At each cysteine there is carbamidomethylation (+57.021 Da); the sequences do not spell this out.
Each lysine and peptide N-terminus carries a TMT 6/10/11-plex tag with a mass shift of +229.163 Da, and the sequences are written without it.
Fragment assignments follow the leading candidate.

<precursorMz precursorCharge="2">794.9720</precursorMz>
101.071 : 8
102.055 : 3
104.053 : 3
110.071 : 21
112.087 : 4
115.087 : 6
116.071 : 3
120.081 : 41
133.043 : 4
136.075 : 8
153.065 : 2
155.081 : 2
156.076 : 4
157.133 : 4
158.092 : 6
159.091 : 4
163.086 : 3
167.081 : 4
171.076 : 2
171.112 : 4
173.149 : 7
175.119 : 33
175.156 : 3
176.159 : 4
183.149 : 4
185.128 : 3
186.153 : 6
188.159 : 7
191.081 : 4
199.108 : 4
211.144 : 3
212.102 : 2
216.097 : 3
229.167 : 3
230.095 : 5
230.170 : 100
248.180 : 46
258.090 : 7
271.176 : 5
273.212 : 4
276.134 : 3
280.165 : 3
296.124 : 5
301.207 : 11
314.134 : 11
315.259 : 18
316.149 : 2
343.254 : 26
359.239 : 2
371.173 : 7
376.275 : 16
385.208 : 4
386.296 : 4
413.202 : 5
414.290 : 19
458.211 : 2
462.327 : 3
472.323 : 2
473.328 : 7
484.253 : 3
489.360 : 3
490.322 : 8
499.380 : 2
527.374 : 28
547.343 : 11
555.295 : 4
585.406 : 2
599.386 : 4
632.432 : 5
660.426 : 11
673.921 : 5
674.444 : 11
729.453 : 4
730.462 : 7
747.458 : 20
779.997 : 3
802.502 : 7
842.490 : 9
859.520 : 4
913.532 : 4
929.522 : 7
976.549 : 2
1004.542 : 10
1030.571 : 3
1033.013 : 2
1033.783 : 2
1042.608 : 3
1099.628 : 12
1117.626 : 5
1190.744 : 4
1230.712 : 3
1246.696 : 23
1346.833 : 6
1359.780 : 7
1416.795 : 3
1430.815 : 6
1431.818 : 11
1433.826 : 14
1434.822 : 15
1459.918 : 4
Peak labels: y1 (175.119), y3 (359.239), y4 (472.323), y5 (585.406), y7 (842.490), y8 (929.522), y9 (1042.608), y10 (1099.628), y11 (1246.696), b1 (343.254), b2 (490.322), b3 (547.343), b4 (660.426), b5 (747.458), b7 (1004.542), b8 (1117.626), b9 (1230.712), y1-17 (158.092), y2-17 (271.176), b5-18 (729.453), a1 (315.259), a2 (462.327), a4 (632.432), a7 (976.549), int. PCL (371.173), int. PCLLA (555.295), R-17 immonium (112.087), F immonium (120.081), C(cam) immonium (133.043), intact tag (230.170)
Candidates, best first: {"LFGLSPCLLALR": "99%"}
Modified residues: only the fixed ones; Calculated mass: 1587.9374 Da; Error: -5.0 ppm; Intensity explained: 47%; Backbone bonds with an ion: 9 of 11; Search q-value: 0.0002; Protein match: rRNA methyltransferase 1, mitochondrial (Mrm1, Q99J25); Species: Mus musculus; Order not shown by the fragments: P6-C7, A10-L11

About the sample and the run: The analysed material came from Mus musculus. The sample: material: primary lung fibroblasts; tmt channels: control, hypoosmotic, hyperosmotic, low temperature, high temperature (duplicates) mixed in one run. Enzymatic digestion was performed using trypsin. Acquisition: HCD on Q Exactive.